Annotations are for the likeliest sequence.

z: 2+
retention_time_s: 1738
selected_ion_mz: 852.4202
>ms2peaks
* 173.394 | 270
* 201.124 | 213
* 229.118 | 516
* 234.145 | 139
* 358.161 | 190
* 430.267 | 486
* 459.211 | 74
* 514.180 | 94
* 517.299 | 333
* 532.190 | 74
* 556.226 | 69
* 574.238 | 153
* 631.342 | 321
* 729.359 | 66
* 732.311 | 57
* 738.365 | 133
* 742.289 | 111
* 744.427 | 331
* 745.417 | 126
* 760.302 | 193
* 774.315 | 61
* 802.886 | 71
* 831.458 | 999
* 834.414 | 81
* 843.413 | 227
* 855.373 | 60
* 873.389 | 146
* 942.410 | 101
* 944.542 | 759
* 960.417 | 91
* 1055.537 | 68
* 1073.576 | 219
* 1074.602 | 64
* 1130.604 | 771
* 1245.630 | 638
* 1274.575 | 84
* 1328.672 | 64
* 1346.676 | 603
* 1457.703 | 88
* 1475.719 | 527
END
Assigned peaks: {"234.15": "y2", "430.27": "y4", "517.30": "y5", "631.34": "y6", "744.43": "y7", "831.46": "y8", "944.54": "y9", "1073.58": "y10", "1130.60": "y11", "1245.63": "y12", "1346.68": "y13", "1475.72": "y14", "738.37": "y14^2", "802.89": "y15^2", "229.12": "b2", "358.16": "b3", "459.21": "b4", "574.24": "b5", "760.30": "b7", "873.39": "b8", "960.42": "b9", "1274.58": "b12", "1328.67": "y13-H2O", "1457.70": "y14-H2O", "729.36": "y14-H2O^2", "556.23": "b5-H2O", "742.29": "b7-H2O", "855.37": "b8-H2O", "942.41": "b9-H2O", "201.12": "a2", "843.41": "precursor-H2O^2"}
Proposed sequence: VEETDGQ(+0.98)LSLNSPVSK, probability 98%
Theoretical neutral mass: 1702.8261 Da
Cleavages seen: 13 of 15
Protein: Aspartate--tRNA(Asp/Asn) ligase (aspS, A0A0D8FR63)
Neutral mass: 1702.826 Da
Stretches of unproven order: P13-V14, S15-K16

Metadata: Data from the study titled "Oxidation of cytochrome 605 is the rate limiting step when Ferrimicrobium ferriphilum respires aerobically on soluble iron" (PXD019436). The material is from Ferrimicrobium acidiphilum DSM 19497. Sample details: run type: fraction series; strain: DSM 19497; material: cells; fraction: basic reverse phase fraction 04. Digestion was done with trypsin. Mass spectrometer: Orbitrap Fusion. Fragmentation method: HCD.